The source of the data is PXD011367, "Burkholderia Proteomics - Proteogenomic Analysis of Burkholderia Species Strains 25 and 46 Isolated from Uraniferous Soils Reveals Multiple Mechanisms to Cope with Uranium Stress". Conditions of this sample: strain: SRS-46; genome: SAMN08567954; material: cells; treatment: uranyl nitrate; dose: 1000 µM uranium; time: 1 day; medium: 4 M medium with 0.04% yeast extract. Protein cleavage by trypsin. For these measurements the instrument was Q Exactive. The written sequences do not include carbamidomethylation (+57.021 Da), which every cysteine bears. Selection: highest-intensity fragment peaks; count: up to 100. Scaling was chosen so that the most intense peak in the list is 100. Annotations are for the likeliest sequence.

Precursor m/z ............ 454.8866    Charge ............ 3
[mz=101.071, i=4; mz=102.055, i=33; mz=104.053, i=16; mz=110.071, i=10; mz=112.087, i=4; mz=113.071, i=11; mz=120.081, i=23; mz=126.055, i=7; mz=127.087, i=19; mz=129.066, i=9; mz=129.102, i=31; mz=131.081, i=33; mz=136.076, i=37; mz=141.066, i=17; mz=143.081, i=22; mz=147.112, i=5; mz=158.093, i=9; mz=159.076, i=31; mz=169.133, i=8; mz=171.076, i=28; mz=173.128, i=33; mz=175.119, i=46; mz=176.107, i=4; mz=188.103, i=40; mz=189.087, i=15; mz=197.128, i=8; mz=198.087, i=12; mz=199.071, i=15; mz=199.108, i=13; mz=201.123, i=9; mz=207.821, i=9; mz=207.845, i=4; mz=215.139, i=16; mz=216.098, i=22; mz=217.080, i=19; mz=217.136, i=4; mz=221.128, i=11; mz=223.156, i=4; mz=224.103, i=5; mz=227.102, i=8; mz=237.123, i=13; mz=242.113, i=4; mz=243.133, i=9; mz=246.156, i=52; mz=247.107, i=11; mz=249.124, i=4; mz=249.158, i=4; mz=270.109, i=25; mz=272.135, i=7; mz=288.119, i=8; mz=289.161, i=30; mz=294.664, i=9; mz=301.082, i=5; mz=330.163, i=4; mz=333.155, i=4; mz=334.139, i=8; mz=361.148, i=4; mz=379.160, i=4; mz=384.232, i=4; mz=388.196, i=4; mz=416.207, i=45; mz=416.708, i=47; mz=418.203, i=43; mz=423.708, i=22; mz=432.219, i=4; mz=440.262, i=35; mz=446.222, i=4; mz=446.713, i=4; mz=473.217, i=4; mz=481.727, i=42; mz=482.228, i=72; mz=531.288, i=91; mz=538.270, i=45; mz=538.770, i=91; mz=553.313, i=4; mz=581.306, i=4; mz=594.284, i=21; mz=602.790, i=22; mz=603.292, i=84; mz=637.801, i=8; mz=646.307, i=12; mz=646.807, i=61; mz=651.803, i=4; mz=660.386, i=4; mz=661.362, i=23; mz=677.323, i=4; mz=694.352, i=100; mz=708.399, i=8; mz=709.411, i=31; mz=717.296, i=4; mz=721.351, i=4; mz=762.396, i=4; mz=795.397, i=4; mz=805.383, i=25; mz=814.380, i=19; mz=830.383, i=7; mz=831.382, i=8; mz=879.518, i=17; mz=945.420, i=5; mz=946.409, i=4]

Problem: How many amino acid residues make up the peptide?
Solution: Residues: 13.

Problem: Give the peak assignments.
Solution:
246.156  y2
416.708  y8^2 isotope
175.119  y1
538.270  y10^2
416.207  y8^2
481.727  y9^2
188.103  y3^2
131.081  a2
102.055  Imm-E
159.076  b2
270.109  b3-H2O
602.790  y11^2
814.380  y8-NH3
141.066  b2-H2O
104.053  Imm-M
646.307  y12^2
294.664  y5^2
158.093  y1-NH3
288.119  b3
945.420  y9-NH3
473.217  y9-NH3^2
330.163  internal SEL
112.087  Imm-R-NH3
432.219  y4

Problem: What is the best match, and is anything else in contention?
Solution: ASELMGGERGEAR (prob. 99%)

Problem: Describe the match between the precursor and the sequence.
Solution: +1.6 ppm, based on a calculated m/z of 454.8859.

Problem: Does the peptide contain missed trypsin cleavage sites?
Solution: 1, namely after R9.